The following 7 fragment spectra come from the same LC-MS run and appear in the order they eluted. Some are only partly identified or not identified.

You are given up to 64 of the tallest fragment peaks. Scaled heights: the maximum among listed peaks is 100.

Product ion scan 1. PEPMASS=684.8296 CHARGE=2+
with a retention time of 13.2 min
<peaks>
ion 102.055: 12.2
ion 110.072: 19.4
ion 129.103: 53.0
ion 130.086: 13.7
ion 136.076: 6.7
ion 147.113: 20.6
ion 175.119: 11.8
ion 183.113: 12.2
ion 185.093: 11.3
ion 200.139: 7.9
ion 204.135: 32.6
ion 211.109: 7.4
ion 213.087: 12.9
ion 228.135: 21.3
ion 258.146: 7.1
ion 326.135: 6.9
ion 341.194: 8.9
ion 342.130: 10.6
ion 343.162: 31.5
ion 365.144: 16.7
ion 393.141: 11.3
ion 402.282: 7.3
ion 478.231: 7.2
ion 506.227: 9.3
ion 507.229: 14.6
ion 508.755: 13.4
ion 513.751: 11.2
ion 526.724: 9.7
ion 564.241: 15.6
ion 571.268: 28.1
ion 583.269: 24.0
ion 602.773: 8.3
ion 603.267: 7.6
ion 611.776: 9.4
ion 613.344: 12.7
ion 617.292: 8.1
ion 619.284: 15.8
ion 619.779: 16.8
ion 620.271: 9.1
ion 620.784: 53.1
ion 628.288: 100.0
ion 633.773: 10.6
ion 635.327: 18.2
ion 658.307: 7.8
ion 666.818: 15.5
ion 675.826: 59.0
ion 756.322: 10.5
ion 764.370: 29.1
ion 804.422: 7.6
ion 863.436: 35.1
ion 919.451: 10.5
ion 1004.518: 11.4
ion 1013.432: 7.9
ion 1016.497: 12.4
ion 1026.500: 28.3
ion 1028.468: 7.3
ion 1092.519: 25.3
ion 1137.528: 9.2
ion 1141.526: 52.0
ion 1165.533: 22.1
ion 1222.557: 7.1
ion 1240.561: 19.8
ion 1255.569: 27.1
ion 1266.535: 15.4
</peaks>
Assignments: 147.113 is y1 | 204.135 is y2 | 341.194 is y3 | 613.344 is y6 | 764.370 is y7 | 863.436 is y8 | 1026.500 is y9 | 513.751 is y9 2+ | 1141.526 is y10 | 571.268 is y10 2+ | 1255.569 is y11 | 628.288 is y11 2+ | 228.135 is b2 | 343.162 is b3 | 506.227 is b4 | 756.322 is b6 | 1028.468 is b9 | 1165.533 is b10 | 583.269 is b10 2+ | 1222.557 is b11 | 611.776 is b11 2+ | 129.103 is y1-H2O | 130.086 is y1-NH3 | 619.284 is y11-H2O 2+ | 619.779 is y11-NH3 2+ | 211.109 is b2-NH3 | 326.135 is b3-NH3 | 602.773 is b11-H2O 2+ | 603.267 is b11-NH3 2+ | 200.139 is a2 | 478.231 is a4 | 1137.528 is a10 | 675.826 is parent-H2O 2+ | 393.141 is internal-NDY | 110.072 is immonium H | 136.076 is immonium Y
Call: INDYVEKGSHGK with a sodium ion in place of a proton (+21.982 Da); the site is not settled
Conf.: probable
Protein: Alpha-1-antiproteinase (SERPINA1, P34955)

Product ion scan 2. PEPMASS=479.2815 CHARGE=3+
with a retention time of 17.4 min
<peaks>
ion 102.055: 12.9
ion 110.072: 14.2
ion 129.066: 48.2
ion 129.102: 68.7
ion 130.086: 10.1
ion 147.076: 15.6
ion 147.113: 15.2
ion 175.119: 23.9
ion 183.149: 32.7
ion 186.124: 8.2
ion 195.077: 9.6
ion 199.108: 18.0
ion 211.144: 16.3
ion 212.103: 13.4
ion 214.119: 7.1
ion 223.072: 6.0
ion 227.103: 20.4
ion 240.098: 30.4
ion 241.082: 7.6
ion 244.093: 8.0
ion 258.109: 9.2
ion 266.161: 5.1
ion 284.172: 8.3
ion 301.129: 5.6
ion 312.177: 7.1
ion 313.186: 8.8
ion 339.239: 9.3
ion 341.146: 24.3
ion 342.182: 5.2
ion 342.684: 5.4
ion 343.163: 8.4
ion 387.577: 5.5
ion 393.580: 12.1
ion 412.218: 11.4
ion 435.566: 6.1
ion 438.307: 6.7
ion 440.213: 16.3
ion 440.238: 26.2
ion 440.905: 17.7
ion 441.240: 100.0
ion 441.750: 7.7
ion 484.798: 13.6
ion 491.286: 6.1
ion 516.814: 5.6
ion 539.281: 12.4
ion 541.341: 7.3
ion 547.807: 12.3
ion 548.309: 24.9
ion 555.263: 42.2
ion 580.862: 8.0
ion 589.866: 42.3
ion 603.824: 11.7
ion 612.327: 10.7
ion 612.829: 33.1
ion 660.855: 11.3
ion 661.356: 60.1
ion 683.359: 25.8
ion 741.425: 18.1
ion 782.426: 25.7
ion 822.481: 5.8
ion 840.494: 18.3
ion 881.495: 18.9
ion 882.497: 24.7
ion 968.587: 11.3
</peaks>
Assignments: 147.113 is y1 | 284.172 is y2 | 741.425 is y6 | 840.494 is y7 | 968.587 is y8 | 484.798 is y8 2+ | 541.341 is y9 2+ | 589.866 is y10 2+ | 393.580 is y10 3+ | 258.109 is b2 | 129.102 is y1-H2O | 130.086 is y1-NH3 | 266.161 is y2-H2O | 822.481 is y7-H2O | 580.862 is y10-H2O 2+ | 240.098 is b2-H2O | 241.082 is b2-NH3 | 102.055 is a1 | 339.239 is internal-PLK | 438.307 is internal-PLKV | 110.072 is immonium H
Call: EQPLKVSK[Carboxymethyl]ALHK
Conf.: likely

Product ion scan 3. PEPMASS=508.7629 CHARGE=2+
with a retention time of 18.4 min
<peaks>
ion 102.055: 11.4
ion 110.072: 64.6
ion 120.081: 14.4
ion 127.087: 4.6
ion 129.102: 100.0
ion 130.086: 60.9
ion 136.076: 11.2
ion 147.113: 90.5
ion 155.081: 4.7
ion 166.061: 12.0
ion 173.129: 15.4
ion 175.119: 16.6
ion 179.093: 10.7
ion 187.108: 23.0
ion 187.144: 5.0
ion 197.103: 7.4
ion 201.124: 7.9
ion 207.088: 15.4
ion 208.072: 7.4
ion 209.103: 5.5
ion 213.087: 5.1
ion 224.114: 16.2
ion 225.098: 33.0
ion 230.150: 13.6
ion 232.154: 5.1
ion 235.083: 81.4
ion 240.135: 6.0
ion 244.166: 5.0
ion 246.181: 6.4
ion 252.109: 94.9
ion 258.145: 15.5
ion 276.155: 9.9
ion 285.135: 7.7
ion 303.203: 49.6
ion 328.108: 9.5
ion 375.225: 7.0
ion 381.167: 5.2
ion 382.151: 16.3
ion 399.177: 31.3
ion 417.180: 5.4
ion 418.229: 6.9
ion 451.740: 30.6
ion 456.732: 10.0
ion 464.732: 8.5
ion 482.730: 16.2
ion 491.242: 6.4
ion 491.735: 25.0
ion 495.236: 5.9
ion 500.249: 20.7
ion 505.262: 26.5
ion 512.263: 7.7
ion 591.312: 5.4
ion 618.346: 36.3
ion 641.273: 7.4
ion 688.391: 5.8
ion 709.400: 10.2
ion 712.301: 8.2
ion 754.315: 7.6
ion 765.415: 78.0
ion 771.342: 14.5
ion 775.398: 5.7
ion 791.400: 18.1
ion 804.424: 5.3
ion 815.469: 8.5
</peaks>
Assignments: 147.113 is y1 | 246.181 is y2 | 303.203 is y3 | 418.229 is y4 | 505.262 is y5 | 618.346 is y6 | 765.415 is y7 | 451.740 is y8 2+ | 252.109 is b2 | 399.177 is b3 | 512.263 is b4 | 771.342 is b7 | 129.102 is y1-H2O | 130.086 is y1-NH3 | 235.083 is b2-NH3 | 381.167 is b3-H2O | 382.151 is b3-NH3 | 495.236 is b4-NH3 | 754.315 is b7-NH3 | 224.114 is a2 | 500.249 is parent-NH3 2+ | 173.129 is internal-IS-CO | 201.124 is internal-IS | 285.135 is internal-HF | 110.072 is immonium H | 120.081 is immonium F
Call: NHFISDGVK
Conf.: confident
Modifications: none
Bonds covered: 8 of 8
Protein: Complement C3 (C3, Q2UVX4)

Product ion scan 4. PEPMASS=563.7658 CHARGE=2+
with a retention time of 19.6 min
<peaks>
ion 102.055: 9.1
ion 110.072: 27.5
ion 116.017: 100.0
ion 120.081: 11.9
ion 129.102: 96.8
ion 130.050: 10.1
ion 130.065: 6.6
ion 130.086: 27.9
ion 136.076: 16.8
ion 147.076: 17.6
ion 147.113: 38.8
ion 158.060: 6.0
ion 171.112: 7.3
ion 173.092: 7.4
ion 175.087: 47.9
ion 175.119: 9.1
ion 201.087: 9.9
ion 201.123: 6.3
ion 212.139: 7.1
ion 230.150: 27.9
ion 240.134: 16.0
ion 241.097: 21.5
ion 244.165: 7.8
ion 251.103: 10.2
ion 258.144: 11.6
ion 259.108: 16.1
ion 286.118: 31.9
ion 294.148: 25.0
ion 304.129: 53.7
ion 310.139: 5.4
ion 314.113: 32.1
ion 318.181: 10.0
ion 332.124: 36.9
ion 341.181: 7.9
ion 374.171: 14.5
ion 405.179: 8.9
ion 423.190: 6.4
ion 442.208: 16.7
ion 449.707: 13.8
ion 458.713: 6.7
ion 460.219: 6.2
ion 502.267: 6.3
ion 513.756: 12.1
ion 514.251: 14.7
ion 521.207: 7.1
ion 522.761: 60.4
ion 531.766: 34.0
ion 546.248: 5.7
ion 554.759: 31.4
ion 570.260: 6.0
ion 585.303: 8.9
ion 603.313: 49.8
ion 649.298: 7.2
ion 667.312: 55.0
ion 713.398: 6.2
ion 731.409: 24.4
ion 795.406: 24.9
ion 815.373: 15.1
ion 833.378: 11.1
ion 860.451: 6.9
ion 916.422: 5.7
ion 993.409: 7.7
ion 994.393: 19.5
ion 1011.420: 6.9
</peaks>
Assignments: 147.113 is y1 | 294.148 is y2 | 423.190 is y3 | 570.260 is y4 | 667.312 is y5 | 795.406 is y6 | 332.124 is b2 | 460.219 is b3 | 833.378 is b6 | 129.102 is y1-H2O | 130.086 is y1-NH3 | 230.150 is y2-CH4SO | 405.179 is y3-H2O | 603.313 is y5-CH4SO | 649.298 is y5-H2O | 731.409 is y6-CH4SO | 314.113 is b2-H2O | 442.208 is b3-H2O | 815.373 is b6-H2O | 916.422 is b7-CH4SO | 102.055 is a1 | 304.129 is a2 | 531.766 is parent-CH4SO 2+ | 554.759 is parent-H2O 2+ | 374.171 is internal-PFE | 502.267 is internal-KPFE | 521.207 is internal-PFEM[Oxidation] | 120.081 is immonium F
Call: EW[Oxidation]KPFEM[Oxidation]K
Conf.: possible
Other possibilities: W[Oxidation]EKPFEM[Oxidation]K - unlikely

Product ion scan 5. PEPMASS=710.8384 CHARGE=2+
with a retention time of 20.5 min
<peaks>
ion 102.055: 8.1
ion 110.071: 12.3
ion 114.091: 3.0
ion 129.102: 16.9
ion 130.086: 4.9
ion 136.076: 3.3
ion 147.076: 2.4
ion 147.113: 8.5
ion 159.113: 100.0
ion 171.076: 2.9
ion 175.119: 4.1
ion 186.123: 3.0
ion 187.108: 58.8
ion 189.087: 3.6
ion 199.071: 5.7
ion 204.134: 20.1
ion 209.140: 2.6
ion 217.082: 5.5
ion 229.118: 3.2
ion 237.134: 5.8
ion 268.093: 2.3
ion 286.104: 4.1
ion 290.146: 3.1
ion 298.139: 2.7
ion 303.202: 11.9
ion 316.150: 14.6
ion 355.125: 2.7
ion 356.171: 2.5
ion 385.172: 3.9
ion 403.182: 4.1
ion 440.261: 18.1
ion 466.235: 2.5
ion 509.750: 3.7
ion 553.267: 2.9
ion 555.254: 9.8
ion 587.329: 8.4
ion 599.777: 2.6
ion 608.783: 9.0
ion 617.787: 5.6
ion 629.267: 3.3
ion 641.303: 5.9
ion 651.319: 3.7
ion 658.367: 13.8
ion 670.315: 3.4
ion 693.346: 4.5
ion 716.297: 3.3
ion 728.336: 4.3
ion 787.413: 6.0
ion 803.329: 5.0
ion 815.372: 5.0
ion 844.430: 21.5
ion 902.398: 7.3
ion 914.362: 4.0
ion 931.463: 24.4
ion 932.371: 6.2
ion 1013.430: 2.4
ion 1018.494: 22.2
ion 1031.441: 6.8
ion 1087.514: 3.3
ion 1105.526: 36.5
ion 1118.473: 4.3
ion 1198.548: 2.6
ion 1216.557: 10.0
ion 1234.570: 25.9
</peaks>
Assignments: 147.113 is y1 | 204.134 is y2 | 303.202 is y3 | 440.261 is y4 | 587.329 is y5 | 658.367 is y6 | 787.413 is y7 | 844.430 is y8 | 931.463 is y9 | 466.235 is y9 2+ | 1018.494 is y10 | 509.750 is y10 2+ | 1105.526 is y11 | 553.267 is y11 2+ | 1234.570 is y12 | 617.787 is y12 2+ | 187.108 is b2 | 316.150 is b3 | 403.182 is b4 | 1118.473 is b11 | 129.102 is y1-H2O | 130.086 is y1-NH3 | 186.123 is y2-H2O | 1087.514 is y11-H2O | 1216.557 is y12-H2O | 608.783 is y12-H2O 2+ | 298.139 is b3-H2O | 385.172 is b4-H2O | 159.113 is a2 | 189.087 is internal-ES-CO | 199.071 is internal-ES-H2O | 209.140 is internal-HV-CO | 217.082 is internal-ES | 229.118 is internal-VE | 237.134 is internal-HV | 356.171 is internal-AFH | 102.055 is immonium E | 110.071 is immonium H
Call: SVESSSGEAFHVGK
Conf.: confident
Modifications: none
Bonds covered: 12 of 13
Protein: Alpha-2-HS-glycoprotein (AHSG, P12763)

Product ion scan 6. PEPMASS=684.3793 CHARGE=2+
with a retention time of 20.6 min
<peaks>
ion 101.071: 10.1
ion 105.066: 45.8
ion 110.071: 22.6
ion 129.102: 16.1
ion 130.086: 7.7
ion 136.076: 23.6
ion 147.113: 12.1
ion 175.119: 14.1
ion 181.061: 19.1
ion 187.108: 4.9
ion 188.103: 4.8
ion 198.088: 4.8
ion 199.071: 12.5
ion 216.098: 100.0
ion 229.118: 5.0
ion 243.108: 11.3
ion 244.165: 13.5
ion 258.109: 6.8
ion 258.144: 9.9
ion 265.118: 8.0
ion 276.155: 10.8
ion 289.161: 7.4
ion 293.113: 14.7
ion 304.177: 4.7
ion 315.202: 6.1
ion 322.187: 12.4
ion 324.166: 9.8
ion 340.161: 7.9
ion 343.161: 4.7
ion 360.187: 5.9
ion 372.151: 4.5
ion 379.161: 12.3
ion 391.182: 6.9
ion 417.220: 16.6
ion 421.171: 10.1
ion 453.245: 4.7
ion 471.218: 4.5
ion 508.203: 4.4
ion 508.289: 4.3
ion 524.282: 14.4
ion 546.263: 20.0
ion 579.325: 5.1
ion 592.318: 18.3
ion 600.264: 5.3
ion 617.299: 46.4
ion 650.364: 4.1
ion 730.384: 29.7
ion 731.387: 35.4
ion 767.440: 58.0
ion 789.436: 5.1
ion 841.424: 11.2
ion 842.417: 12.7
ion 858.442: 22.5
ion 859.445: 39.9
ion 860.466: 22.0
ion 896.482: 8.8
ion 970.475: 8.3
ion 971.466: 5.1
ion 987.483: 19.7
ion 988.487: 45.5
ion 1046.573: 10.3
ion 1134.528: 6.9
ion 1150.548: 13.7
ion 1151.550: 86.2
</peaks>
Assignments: 147.113 is y1 | 276.155 is y2 | 391.182 is y3 | 789.436 is y7 | 860.466 is y8 | 1046.573 is y9 | 592.318 is y10 2+ | 322.187 is b3 | 508.289 is b4 | 579.325 is b5 | 650.364 is b6 | 129.102 is y1-H2O | 130.086 is y1-NH3 | 258.144 is y2-H2O | 304.177 is b3-H2O | 110.071 is immonium H
Call: ALHK[Carboxymethyl]AALTIDEK
Conf.: possible

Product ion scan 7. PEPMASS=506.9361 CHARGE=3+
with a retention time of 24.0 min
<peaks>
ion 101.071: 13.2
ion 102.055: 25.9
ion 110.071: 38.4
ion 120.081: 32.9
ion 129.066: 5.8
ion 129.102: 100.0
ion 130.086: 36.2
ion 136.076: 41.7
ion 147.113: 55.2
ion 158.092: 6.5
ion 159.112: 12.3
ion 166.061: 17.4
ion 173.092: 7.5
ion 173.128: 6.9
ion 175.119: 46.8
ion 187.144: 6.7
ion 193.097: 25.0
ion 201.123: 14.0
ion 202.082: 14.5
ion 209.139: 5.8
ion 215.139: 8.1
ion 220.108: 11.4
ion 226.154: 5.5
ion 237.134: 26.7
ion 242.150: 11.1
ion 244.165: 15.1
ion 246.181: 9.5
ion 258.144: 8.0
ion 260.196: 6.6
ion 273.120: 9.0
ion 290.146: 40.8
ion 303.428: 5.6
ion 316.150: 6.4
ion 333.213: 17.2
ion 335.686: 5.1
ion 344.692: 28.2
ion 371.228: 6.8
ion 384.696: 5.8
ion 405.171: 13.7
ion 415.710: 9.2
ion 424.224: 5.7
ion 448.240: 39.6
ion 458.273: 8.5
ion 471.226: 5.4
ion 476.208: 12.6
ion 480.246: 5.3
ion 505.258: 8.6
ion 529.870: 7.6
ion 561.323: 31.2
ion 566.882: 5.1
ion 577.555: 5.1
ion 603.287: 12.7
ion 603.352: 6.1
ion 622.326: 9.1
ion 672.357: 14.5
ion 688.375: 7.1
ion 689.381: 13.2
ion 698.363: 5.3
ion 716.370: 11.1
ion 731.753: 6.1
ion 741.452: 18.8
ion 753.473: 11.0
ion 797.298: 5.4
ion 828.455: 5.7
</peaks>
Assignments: 147.113 is y1 | 246.181 is y2 | 333.213 is y3 | 448.240 is y4 | 561.323 is y5 | 689.381 is y6 | 603.287 is b5 | 716.370 is b6 | 415.710 is b7 2+ | 129.102 is y1-H2O | 130.086 is y1-NH3 | 672.357 is y6-NH3 | 698.363 is b6-H2O | 471.226 is b8-NH3 2+ | 193.097 is a2 | 688.375 is a6 | 316.150 is internal-IDS | 101.071 is immonium Q | 110.071 is immonium H | 136.076 is immonium Y
Call: GYKH[Oxidation]TLNQIDSVK
Conf.: likely

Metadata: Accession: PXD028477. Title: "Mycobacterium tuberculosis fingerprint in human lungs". Organisms in this study: Homo sapiens and Mycobacterium tuberculosis H37Rv. Sample conditions: material: exhaled breath condensate; extract: total protein, trypsin digest. Proteins were subjected to digestion with trypsin. Source instrument: Q Exactive HF-X.